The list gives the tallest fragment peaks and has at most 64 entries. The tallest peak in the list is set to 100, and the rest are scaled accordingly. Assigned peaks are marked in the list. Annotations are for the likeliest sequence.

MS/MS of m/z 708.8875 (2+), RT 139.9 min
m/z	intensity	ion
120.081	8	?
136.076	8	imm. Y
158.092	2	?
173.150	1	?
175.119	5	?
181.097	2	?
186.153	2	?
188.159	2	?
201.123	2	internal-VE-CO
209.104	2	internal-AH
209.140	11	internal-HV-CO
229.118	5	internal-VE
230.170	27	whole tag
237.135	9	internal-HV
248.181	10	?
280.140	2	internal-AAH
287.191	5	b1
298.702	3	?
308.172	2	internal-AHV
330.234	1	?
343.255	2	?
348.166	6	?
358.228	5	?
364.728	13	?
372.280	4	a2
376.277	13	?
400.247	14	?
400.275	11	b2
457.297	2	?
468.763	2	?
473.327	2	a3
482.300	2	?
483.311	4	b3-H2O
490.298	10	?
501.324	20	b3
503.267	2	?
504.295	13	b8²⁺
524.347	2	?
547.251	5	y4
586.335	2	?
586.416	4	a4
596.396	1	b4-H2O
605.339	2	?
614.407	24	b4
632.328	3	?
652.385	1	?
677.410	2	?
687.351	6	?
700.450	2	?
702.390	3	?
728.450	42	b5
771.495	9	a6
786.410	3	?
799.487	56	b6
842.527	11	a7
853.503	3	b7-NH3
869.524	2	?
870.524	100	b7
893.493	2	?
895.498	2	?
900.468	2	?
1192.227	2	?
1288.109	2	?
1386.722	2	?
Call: [+229.1629]-GITINAAHVEY 99%
Mods: a TMT 6/10/11-plex tag on the N-terminus
Theoretical neutral mass: 1415.7612 Da
Precursor mass error: -0.5 ppm
Explained intensity: 73%
Species: Homo sapiens
Precursor neutral mass: 1415.760 Da
Specificity: one end was not made by the enzyme

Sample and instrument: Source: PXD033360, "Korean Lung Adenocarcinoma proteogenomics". The sample was prepared from Homo sapiens. Conditions of this sample: material: lung tissue; clinical group: never-smoker lung adenocarcinoma without EGFR or ALK alteration; extract: tryptic peptides, high-pH reversed-phase fraction, global proteome; fraction: 16. The digesting enzyme was trypsin. Instrument used: Q Exactive. Fragmentation used: HCD.